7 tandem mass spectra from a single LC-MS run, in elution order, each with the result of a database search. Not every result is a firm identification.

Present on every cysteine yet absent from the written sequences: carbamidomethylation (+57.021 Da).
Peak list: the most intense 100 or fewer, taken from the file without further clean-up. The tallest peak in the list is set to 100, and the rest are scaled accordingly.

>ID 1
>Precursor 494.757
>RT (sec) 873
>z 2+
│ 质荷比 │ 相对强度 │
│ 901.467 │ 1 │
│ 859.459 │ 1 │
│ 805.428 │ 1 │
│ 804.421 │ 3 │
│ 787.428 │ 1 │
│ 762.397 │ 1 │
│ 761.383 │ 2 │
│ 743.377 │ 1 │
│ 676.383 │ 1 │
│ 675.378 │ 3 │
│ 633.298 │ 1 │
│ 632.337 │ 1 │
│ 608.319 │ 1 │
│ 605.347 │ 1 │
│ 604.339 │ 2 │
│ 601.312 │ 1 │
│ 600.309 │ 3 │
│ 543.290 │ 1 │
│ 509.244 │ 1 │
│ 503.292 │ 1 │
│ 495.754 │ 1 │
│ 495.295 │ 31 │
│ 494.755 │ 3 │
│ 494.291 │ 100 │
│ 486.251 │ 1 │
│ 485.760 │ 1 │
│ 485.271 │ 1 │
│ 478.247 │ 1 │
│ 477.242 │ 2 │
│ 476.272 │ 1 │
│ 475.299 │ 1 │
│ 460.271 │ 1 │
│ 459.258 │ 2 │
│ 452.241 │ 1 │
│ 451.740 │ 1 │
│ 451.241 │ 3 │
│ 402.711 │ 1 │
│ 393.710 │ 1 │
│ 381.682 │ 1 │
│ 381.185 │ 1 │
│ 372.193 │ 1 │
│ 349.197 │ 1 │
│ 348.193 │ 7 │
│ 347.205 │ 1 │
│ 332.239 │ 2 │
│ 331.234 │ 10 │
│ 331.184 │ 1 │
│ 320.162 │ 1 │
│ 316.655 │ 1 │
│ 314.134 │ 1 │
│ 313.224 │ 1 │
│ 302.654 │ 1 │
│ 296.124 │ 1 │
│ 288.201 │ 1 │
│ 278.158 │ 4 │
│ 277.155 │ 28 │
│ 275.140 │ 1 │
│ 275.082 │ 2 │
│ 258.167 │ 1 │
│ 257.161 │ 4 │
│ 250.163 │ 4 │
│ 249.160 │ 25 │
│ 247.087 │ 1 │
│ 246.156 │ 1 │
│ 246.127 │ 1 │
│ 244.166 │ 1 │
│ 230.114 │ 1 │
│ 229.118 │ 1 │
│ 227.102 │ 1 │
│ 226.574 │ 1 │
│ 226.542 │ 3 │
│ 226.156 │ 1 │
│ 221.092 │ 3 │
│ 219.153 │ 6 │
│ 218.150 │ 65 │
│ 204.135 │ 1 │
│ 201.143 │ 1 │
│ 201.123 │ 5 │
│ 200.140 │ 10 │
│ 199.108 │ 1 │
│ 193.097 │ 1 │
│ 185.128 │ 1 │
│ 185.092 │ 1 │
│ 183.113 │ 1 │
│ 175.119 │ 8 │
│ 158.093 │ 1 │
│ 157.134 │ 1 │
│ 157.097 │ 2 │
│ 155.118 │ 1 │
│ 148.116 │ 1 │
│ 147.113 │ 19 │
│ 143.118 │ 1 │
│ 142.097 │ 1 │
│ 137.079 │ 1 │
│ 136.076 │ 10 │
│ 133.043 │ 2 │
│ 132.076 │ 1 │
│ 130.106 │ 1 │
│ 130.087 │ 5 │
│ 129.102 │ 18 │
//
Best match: SPEAEKTAR - highly likely, 90%
Bonds covered: 8 of 8
Stretches of unproven order: none
Labelled peaks: 157.097 a2, 158.093 y1-NH3, 175.119 y1, 185.092 b2, 246.156 y2, 296.124 b3-H2O, 314.134 b3, 347.205 y3, 393.710 y7-H2O²⁺, 402.711 y7²⁺, 451.241 y8²⁺, 451.740 y8²⁺ M+1, 452.241 y8²⁺ M+2, 475.299 y4, 494.755 precursor²⁺, 604.339 y5, 605.347 y5 M+1, 675.378 y6, 676.383 y6 M+1, 804.421 y7, 805.428 y7 M+1, 901.467 y8

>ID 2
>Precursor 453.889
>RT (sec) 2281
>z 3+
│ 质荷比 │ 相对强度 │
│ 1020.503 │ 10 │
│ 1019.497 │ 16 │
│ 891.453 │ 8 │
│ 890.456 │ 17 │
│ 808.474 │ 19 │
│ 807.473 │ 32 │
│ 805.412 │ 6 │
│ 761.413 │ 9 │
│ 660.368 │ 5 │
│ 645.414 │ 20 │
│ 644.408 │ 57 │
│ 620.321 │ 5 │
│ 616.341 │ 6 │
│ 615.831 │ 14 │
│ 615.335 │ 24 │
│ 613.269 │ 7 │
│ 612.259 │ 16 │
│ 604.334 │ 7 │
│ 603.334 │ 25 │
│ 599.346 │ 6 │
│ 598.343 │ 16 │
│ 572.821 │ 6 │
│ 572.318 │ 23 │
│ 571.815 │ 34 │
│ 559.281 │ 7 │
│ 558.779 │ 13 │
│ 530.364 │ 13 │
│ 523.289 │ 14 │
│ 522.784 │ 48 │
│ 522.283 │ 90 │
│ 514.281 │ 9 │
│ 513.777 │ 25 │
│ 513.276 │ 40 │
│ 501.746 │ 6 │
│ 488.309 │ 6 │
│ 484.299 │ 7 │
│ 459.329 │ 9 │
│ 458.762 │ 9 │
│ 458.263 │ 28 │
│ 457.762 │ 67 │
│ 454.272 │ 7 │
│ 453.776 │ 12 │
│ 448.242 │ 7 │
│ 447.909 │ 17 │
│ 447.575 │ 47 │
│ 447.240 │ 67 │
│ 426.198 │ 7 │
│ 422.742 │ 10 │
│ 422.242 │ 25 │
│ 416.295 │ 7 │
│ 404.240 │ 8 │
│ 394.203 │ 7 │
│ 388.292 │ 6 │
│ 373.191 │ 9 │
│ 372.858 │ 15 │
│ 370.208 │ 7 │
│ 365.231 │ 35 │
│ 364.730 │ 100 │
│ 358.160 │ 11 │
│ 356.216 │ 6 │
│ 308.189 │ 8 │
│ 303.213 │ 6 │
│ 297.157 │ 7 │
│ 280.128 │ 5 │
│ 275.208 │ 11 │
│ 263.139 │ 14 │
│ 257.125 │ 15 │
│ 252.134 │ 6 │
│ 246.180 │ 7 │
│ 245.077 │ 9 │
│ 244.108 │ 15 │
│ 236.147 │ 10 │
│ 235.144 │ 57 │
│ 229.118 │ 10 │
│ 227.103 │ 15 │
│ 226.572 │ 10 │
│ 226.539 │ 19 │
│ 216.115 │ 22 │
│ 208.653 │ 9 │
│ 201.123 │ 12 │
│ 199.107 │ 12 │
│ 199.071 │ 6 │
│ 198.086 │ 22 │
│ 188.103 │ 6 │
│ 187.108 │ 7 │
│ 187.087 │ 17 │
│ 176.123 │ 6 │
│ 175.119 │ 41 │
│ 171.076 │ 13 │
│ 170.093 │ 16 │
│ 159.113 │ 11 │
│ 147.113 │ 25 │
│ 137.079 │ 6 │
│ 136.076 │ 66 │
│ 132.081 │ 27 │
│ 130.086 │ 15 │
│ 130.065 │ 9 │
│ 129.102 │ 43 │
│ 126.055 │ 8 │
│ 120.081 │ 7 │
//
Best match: GWPEETEDLKR - highly likely, 90%
Bonds covered: 8 of 10
Stretches of unproven order: G1-W2, E7-D8
Labelled peaks: 175.119 y1, 176.123 y1 M+1, 208.653 y3²⁺, 216.115 a2, 244.108 b2, 303.213 y2, 372.858 y9³⁺, 373.191 y9³⁺ M+1, 416.295 y3, 558.779 y9²⁺, 559.281 y9²⁺ M+1, 660.368 y5, 761.413 y6, 890.456 y7, 891.453 y7 M+1, 1019.497 y8, 1020.503 y8 M+1

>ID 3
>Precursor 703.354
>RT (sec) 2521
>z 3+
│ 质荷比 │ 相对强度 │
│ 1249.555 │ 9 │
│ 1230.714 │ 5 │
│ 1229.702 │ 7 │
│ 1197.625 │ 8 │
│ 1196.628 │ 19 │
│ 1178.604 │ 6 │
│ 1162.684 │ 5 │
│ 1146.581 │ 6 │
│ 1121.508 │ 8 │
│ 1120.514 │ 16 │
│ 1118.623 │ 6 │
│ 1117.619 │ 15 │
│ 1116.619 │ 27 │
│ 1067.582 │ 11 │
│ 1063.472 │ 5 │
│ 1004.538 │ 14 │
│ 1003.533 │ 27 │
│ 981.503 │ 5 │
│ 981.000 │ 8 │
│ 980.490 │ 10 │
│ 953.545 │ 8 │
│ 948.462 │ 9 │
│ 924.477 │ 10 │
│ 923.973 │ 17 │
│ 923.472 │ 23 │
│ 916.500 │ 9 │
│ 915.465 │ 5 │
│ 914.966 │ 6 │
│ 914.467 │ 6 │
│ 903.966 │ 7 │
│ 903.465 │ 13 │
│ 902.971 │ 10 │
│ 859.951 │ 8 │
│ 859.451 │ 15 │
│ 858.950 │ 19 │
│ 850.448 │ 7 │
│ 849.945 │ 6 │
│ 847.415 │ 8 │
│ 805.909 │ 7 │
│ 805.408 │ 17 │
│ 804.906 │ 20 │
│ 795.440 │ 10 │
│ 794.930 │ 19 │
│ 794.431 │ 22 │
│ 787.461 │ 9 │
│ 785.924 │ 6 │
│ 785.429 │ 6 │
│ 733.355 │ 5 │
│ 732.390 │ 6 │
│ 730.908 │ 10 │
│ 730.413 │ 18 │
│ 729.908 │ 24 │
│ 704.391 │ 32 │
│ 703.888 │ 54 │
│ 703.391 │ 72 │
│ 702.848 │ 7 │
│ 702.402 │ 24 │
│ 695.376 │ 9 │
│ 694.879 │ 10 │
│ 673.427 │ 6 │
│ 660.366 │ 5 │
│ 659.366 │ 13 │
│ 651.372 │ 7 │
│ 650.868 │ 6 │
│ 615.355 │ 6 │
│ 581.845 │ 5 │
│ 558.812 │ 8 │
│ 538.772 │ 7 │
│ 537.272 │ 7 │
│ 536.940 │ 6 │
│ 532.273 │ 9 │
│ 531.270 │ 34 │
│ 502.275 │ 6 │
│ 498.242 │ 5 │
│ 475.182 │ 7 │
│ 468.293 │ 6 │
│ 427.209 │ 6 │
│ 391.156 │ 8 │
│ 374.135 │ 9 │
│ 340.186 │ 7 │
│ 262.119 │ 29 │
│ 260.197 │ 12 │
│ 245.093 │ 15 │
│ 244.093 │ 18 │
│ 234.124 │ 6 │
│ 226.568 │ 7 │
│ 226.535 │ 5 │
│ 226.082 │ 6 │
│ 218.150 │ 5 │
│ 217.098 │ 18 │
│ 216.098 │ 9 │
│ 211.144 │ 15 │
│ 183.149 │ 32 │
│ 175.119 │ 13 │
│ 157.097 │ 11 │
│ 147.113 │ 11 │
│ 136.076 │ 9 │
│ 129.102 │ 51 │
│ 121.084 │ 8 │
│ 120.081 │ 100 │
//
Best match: FNEEEGTAILSEKKPMQR via the M+1 peak - almost certain, 99%
Bonds covered: 14 of 17
Stretches of unproven order: G6-T7, P15-Q17
Labelled peaks: 120.081 immonium F, 121.084 immonium F M+1, 175.119 y1, 216.098 internal-NE-CO, 226.082 internal-NE-H2O, 234.124 a2, 244.093 internal-NE, 262.119 b2, 374.135 b3-NH3, 391.156 b3, 502.275 y8²⁺, 531.270 y4, 532.273 y4 M+1, 558.812 y9²⁺, 615.355 y10²⁺, 650.868 y11²⁺, 651.372 y11²⁺ M+1, 659.366 y5, 660.366 y5 M+1, 729.908 y13²⁺, 730.413 y13²⁺ M+1, 785.429 y14-H2O²⁺, 785.924 y14-H2O²⁺ M+1, 787.461 y6, 794.431 y14²⁺, 794.930 y14²⁺ M+1, 849.945 y15-H2O²⁺, 850.448 y15-H2O²⁺ M+1, 858.950 y15²⁺, 859.451 y15²⁺ M+1, 859.951 y15²⁺ M+2, 914.467 y16-H2O²⁺, 914.966 y16-H2O²⁺ M+1, 915.465 y16-H2O²⁺ M+2, 916.500 y7, 923.472 y16²⁺, 923.973 y16²⁺ M+1, 924.477 y16²⁺ M+2, 980.490 y17²⁺, 981.000 y17²⁺ M+1, 981.503 y17²⁺ M+2, 1003.533 y8, 1004.538 y8 M+1, 1116.619 y9, 1117.619 y9 M+1, 1118.623 y9 M+2, 1229.702 y10, 1230.714 y10 M+1

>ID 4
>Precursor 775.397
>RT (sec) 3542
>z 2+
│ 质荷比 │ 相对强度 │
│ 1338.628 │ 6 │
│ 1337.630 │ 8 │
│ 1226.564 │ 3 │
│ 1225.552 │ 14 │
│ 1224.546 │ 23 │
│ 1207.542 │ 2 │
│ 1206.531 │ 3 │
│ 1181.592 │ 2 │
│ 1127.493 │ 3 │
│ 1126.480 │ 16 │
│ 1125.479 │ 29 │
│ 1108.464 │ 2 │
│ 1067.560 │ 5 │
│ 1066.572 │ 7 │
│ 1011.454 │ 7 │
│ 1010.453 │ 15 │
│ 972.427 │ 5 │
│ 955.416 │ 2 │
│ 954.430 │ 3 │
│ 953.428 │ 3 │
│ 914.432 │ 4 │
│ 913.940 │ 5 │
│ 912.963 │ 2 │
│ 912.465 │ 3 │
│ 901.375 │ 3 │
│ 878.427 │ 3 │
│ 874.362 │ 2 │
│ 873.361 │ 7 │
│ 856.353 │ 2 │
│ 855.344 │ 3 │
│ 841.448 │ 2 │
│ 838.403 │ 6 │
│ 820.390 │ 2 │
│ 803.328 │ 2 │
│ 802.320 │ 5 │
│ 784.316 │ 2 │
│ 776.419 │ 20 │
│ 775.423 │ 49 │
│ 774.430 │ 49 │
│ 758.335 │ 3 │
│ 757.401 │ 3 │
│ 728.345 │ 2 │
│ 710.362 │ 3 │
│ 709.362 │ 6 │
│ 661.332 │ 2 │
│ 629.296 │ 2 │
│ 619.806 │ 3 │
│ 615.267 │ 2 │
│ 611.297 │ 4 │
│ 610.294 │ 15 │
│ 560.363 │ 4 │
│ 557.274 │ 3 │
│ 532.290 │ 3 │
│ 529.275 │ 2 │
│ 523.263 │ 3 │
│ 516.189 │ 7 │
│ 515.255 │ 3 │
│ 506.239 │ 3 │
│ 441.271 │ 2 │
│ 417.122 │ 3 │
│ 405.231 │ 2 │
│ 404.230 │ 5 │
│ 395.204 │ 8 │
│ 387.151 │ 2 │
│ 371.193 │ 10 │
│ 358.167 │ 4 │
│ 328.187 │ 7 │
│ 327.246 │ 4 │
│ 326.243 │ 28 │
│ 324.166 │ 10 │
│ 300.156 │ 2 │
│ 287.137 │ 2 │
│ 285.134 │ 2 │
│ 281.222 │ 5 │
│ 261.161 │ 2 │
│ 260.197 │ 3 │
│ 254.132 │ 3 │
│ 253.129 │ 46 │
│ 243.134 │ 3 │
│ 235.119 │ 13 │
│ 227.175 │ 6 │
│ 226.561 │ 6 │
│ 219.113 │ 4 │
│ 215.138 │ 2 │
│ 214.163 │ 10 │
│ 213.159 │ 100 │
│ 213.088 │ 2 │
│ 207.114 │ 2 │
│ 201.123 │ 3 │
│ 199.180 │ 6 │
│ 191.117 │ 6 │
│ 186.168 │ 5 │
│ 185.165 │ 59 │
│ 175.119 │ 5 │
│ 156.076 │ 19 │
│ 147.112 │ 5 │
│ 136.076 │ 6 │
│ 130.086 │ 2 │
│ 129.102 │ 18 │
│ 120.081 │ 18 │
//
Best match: VLIVDGDEVSQAAPH - almost certain, 99%
Bonds covered: 13 of 14
Stretches of unproven order: V1-L2
Labelled peaks: 156.076 y1, 185.165 a2, 186.168 a2 M+1, 199.180 internal-LI-CO, 213.159 b2, 214.163 b2 M+1, 227.175 internal-LI, 235.119 y2-H2O, 253.129 y2, 254.132 y2 M+1, 287.137 internal-SQA, 324.166 y3, 326.243 b3, 327.246 b3 M+1, 328.187 internal-IVD, 387.151 internal-VDGD, 395.204 y4, 417.122 internal-DGDE, 441.271 internal-LIVD, 506.239 y5-NH3, 523.263 y5, 610.294 y6, 611.297 y6 M+1, 709.362 y7, 710.362 y7 M+1, 820.390 y8-H2O, 838.403 y8, 953.428 y9, 954.430 y9 M+1, 1010.453 y10, 1011.454 y10 M+1, 1125.479 y11, 1126.480 y11 M+1, 1127.493 y11 M+2, 1206.531 y12-H2O, 1207.542 y12-H2O M+1, 1224.546 y12, 1225.552 y12 M+1, 1226.564 y12 M+2, 1337.630 y13, 1338.628 y13 M+1

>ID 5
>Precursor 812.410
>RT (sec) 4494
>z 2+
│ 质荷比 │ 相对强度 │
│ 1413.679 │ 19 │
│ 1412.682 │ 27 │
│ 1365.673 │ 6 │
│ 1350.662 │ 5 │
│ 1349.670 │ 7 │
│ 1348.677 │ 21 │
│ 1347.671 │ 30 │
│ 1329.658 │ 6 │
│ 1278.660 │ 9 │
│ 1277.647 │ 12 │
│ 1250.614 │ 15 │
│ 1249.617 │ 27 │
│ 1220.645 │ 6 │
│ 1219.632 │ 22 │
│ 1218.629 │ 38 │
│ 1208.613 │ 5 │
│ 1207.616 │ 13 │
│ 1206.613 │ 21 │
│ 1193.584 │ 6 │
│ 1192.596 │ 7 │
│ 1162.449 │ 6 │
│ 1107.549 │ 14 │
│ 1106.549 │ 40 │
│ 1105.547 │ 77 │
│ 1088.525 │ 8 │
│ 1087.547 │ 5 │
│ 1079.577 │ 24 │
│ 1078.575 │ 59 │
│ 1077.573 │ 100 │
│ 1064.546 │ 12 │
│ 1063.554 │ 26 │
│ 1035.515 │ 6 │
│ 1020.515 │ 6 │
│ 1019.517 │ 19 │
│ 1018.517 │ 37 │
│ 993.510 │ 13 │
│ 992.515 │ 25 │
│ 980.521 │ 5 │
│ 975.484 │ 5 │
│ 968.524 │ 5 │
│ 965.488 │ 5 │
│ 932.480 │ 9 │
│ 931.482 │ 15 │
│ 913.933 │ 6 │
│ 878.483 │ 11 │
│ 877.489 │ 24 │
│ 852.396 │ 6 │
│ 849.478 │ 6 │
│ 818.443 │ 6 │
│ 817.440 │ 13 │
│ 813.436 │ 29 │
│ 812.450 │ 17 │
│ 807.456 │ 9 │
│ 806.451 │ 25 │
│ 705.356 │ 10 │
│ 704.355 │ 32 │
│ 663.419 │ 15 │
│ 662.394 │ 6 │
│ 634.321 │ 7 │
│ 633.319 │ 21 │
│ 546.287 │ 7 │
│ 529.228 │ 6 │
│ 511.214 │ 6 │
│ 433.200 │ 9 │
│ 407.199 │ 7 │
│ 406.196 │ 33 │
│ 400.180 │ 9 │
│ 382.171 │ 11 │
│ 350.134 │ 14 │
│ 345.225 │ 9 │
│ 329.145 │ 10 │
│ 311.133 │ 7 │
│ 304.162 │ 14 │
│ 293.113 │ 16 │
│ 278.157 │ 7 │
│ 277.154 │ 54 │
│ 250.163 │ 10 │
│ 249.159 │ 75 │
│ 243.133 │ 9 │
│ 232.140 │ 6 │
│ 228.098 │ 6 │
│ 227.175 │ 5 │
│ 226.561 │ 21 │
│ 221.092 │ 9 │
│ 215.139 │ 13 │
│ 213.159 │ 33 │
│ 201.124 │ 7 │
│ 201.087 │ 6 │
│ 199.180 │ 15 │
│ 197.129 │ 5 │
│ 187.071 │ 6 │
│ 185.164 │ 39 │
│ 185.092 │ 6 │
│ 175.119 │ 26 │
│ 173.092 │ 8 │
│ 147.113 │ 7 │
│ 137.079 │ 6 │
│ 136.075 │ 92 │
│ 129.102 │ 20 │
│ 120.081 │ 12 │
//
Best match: LYELSSNLASLEER - highly likely, 90%
Bonds covered: 12 of 13
Stretches of unproven order: L1-Y2
Labelled peaks: 136.075 immonium Y, 137.079 immonium Y M+1, 175.119 y1, 201.124 internal-LS, 215.139 internal-EL-CO, 243.133 internal-EL, 249.159 a2, 250.163 a2 M+1, 277.154 b2, 278.157 b2 M+1, 293.113 internal-YE, 304.162 y2, 406.196 b3, 407.199 b3 M+1, 433.200 y3, 546.287 y4, 633.319 y5, 634.321 y5 M+1, 704.355 y6, 705.356 y6 M+1, 817.440 y7, 818.443 y7 M+1, 931.482 y8, 932.480 y8 M+1, 1018.517 y9, 1019.517 y9 M+1, 1020.515 y9 M+2, 1088.525 y10-NH3, 1105.547 y10, 1106.549 y10 M+1, 1107.549 y10 M+2, 1218.629 y11, 1219.632 y11 M+1, 1220.645 y11 M+2, 1329.658 y12-H2O, 1347.671 y12, 1348.677 y12 M+1, 1349.670 y12 M+2, 1350.662 y12 M+3

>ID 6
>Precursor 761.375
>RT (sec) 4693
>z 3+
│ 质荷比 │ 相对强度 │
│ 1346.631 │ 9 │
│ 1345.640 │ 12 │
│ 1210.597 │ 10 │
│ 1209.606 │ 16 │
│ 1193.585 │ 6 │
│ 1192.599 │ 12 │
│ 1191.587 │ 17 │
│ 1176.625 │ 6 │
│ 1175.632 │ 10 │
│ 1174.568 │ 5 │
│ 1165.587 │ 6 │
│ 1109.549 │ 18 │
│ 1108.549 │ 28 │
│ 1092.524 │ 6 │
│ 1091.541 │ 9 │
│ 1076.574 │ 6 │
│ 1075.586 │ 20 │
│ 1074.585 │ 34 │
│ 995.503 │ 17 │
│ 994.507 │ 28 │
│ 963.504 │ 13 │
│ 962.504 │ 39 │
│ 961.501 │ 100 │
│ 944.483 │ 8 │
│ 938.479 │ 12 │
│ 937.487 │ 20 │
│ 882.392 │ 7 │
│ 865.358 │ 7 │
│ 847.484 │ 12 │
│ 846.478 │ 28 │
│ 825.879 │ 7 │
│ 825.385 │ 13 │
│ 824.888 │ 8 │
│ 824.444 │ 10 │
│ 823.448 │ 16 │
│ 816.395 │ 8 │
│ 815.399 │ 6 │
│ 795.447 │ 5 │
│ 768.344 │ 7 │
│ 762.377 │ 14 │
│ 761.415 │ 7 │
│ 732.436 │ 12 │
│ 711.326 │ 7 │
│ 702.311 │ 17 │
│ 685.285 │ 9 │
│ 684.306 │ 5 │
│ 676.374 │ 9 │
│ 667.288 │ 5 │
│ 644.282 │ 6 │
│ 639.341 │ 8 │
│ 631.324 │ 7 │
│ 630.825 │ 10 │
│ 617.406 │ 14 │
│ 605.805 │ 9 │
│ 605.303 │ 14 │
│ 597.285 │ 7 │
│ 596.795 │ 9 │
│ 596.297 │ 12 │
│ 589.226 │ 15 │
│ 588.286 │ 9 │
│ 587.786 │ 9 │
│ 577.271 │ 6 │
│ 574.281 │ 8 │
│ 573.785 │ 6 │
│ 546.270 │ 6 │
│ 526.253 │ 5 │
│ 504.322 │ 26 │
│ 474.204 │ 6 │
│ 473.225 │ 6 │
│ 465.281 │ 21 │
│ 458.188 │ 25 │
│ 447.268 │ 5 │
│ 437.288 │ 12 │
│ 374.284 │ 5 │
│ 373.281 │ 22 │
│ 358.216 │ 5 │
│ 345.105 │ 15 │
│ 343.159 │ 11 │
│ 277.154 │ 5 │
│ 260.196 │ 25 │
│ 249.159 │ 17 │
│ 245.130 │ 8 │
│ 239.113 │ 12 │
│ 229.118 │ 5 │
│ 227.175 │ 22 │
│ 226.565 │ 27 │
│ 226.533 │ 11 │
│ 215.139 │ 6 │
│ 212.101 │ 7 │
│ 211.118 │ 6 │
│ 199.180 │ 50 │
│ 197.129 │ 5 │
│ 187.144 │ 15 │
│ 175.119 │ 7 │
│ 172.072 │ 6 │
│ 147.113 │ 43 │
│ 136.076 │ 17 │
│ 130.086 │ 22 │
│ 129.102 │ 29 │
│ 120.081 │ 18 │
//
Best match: YIEQAGFKPSDLENITWDR - about even, 45%
Labelled peaks: 120.081 immonium F, 136.076 immonium Y, 175.119 y1, 249.159 a2, 277.154 b2, 577.271 y4, 605.303 b5, 937.487 b8, 1345.640 y11

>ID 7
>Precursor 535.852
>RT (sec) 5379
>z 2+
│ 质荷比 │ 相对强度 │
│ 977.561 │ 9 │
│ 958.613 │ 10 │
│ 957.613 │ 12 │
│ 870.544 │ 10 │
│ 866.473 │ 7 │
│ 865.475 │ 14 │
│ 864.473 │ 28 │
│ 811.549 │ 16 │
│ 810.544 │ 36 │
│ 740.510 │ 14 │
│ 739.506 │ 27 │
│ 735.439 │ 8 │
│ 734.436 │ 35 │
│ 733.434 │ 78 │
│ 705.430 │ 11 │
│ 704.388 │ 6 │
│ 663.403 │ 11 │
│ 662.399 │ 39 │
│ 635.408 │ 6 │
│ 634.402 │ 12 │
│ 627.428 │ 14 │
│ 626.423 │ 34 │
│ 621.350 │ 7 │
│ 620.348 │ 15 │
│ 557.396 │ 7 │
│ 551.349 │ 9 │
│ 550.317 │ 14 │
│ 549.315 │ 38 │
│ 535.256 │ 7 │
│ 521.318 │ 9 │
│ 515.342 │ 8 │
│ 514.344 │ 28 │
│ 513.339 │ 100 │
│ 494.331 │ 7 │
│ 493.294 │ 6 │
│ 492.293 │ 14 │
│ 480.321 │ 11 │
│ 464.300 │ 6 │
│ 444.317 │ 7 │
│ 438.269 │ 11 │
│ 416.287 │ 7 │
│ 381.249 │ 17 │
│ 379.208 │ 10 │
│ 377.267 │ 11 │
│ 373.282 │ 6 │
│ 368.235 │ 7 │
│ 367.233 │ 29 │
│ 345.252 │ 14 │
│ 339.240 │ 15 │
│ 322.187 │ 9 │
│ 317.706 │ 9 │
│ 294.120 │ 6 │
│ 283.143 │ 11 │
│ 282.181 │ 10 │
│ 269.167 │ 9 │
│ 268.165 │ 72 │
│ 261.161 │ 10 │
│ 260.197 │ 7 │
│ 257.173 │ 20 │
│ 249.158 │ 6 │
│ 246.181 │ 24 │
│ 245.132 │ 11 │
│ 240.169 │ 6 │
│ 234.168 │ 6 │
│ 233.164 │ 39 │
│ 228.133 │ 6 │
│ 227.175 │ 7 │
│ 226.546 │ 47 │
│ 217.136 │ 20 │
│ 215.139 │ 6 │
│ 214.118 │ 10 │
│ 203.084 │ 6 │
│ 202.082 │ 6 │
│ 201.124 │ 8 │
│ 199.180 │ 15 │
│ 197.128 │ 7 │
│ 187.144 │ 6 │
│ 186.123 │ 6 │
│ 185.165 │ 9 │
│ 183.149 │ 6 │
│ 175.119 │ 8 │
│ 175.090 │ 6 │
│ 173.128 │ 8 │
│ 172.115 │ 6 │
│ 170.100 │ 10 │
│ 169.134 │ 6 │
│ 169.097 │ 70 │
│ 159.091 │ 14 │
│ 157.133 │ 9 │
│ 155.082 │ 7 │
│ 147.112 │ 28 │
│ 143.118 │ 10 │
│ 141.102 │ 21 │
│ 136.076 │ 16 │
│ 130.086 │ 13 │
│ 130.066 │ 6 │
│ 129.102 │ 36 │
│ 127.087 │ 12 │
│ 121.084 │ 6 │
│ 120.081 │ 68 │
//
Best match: IFGPVLAIIK - almost certain, 98%
Bonds covered: 8 of 9
Stretches of unproven order: P4-V5
Labelled peaks: 120.081 immonium F, 121.084 immonium F M+1, 129.102 y1-H2O, 130.086 y1-NH3, 147.112 y1, 233.164 a2, 234.168 a2 M+1, 260.197 y2, 261.161 b2, 373.282 y3, 377.267 y7²⁺, 444.317 y4, 557.396 y5, 810.544 y8, 811.549 y8 M+1, 957.613 y9, 958.613 y9 M+1

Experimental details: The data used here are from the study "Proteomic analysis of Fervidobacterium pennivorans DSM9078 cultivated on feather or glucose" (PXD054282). Organism of origin: Fervidobacterium pennivorans DSM 9078. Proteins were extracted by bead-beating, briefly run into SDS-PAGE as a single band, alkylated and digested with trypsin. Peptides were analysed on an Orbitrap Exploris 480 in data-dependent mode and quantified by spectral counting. Recorded for this sample: strain: DSM 9078; genome: CP003260. The enzyme used for digestion was trypsin. Instrument | Orbitrap Exploris 480.